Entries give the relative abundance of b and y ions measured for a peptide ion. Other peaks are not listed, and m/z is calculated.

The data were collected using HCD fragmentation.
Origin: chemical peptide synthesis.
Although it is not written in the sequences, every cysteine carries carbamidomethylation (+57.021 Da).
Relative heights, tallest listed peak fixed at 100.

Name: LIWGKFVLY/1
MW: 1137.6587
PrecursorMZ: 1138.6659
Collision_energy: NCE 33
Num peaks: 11
227.175 17 b2
295.165 5 y2
413.255 19 b3
470.276 30 b4
598.371 25 b5
669.397 14 y5
726.419 15 y6
745.440 100 b6
844.508 88 b7
912.498 15 y7
957.592 33 b8

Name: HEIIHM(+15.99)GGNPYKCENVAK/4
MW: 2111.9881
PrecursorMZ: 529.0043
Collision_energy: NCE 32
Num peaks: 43
147.113 17 y1
218.150 14 y2
267.109 14 b2
315.672 25 b5^2+
317.218 1 y3
360.671 3 y6^2+
380.193 12 b3
389.189 7 b6^2+
417.700 1 b7^2+
424.718 4 y7^2+
431.261 5 y4
446.211 3 b8^2+
446.215 3 y12^3+
493.277 22 b4
495.227 1 y13^3+
503.232 100 b9^2+
506.250 3 y8^2+
540.913 5 y14^3+
551.759 11 b10^2+
554.776 7 y9^2+
560.304 6 y5
561.585 2 b14^3+
578.608 6 y15^3+
599.600 11 b15^3+
611.798 1 y10^2+
616.303 1 y16^3+
630.336 7 b5
632.622 4 b16^3+
633.290 8 b11^2+
659.317 4 y17^3+
668.819 16 y12^2+
697.338 3 b12^2+
720.334 37 y6
742.337 12 y13^2+
777.353 1 b13^2+
777.371 1 b6
810.867 3 y14^2+
848.429 27 y7
867.409 1 y15^2+
898.896 4 b15^2+
1005.457 6 b9
1011.493 3 y8
1108.546 3 y9

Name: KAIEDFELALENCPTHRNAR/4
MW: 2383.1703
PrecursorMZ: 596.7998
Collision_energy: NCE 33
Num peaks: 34
175.119 23 y1
200.139 3 b2
246.156 3 y2
258.654 1 y4^2+
313.223 4 b3
327.183 2 y5^2+
337.835 1 y8^3+
360.199 4 y3
377.707 1 y6^2+
417.206 3 b7^2+
418.863 1 y10^3+
426.233 16 y7^2+
442.266 5 b4
456.558 5 y11^3+
473.748 2 b8^2+
480.237 2 y12^3+
506.249 16 y8^2+
509.266 2 b9^2+
517.932 1 y13^3+
557.293 19 b5
563.270 64 y9^2+
627.791 100 y10^2+
630.330 1 b11^2+
653.359 2 y5
684.333 96 y11^2+
687.351 2 b12^2+
704.361 19 b6
719.852 86 y12^2+
754.407 2 y6
776.394 27 y13^2+
833.404 38 b7
840.915 4 y14^2+
946.488 12 b8
1017.525 9 b9

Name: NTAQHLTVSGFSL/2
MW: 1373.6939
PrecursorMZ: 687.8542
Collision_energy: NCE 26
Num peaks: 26
110.071 2 H immonium
132.102 16 y1
216.098 14 b2
219.134 100 y2
287.135 3 b3
366.202 7 y3
415.194 1 b4
423.224 2 y4
476.746 2 b9^2+
505.257 12 b10^2+
510.256 14 y5
552.253 8 b5
578.791 9 b11^2+
609.324 4 y6
622.307 17 b12^2+
665.337 20 b6
710.372 1 y7
766.384 20 b7
823.456 2 y8
865.453 33 b8
952.485 16 b9
960.515 2 y9
1009.506 42 b10
1156.575 41 b11
1159.611 5 y11
1243.607 5 b12

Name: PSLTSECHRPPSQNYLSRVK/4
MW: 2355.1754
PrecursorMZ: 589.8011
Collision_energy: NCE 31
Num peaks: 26
147.113 27 y1
185.092 25 b2
298.176 6 b3
383.235 7 y6^2+
489.314 37 y4
493.233 9 b13^3+
531.248 32 b14^3+
534.748 9 b9^2+
581.302 35 y14^3+
602.398 52 y5
624.316 10 y15^3+
644.854 19 y11^2+
653.327 28 y16^3+
687.009 51 y17^3+
704.341 12 b18^3+
722.905 14 y12^2+
724.704 58 y18^3+
739.346 23 b13^2+
753.715 100 y19^3+
765.462 15 y6
791.434 14 y13^2+
796.368 51 b14^2+
871.449 13 y14^2+
877.899 9 b15^2+
979.487 13 y16^2+
1030.010 10 y17^2+